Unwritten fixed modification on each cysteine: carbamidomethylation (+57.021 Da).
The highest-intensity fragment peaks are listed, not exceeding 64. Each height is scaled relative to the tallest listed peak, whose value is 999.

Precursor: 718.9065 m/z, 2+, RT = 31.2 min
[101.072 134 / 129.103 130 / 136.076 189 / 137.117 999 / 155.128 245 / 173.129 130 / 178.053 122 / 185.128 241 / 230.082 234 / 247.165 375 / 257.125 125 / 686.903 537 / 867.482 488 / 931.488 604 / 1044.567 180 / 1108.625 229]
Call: K[+8.0142]QQISLATQM[+15.9949]VR[+10.0083] (90%)
Modifications: a heavy SILAC label on K1, oxidation on M10 and a heavy SILAC label on R12; Formula: C47[13C]12H107N13[15N]6O19S; Monoisotopic mass: 1435.7936 Da; Explained intensity: 42%; Bonds covered: 3 of 11; Order taken from the database: K1-Q3, S5-V11
Interpreted peaks:
101.072	imm(Q)
185.128	y1
247.165	b2-H2O
686.903	precursor-CH4SO^2
931.488	y8
1044.567	y9

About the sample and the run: Proteins were digested with trypsin. Measured on Q Exactive (HCD).